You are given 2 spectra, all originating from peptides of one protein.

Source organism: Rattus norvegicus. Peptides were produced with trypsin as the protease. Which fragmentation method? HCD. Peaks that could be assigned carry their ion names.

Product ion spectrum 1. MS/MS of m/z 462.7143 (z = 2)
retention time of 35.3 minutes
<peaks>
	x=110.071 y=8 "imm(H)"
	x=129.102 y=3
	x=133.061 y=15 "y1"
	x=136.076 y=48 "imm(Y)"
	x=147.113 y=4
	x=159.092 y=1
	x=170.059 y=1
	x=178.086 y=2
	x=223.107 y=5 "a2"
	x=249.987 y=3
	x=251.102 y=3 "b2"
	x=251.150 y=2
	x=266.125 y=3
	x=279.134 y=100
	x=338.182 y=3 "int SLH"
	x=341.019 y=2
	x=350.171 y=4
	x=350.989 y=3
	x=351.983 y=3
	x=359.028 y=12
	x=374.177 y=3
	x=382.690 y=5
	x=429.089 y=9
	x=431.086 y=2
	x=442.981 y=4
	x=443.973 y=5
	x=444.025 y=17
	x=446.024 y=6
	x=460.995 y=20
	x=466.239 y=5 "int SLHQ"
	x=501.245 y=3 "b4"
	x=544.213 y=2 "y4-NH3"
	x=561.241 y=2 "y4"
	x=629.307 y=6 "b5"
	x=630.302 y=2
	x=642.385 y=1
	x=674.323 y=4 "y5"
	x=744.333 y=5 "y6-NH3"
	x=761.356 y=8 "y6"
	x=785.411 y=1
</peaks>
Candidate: YSLHQYN - 99%

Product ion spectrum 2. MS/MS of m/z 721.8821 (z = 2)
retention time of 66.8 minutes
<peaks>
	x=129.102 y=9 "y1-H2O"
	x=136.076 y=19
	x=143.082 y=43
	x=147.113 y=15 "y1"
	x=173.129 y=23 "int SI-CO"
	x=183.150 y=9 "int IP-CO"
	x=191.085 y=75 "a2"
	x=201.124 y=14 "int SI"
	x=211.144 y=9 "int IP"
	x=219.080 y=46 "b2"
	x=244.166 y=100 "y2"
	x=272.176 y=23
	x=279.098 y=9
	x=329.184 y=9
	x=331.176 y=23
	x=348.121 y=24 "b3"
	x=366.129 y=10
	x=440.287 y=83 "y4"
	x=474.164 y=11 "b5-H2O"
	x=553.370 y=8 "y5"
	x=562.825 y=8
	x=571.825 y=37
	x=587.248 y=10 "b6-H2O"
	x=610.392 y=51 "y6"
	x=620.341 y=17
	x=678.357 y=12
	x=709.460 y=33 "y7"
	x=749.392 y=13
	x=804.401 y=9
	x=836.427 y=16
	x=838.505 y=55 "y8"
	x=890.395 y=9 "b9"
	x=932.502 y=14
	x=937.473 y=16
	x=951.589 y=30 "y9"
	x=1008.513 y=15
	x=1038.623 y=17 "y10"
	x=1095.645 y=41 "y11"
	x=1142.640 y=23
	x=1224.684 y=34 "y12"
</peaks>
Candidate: SMEGSIEVGIPVPK - 99%

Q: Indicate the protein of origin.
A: Methylcrotonoyl-CoA carboxylase subunit alpha, mitochondrial (Mccc1, Q5I0C3).

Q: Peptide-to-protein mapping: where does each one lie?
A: YSLHQYN (449-455), SMEGSIEVGIPVPK (618-631).

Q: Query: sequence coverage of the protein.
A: The sequence coverage is 21 of 715 residues, equal to 3%.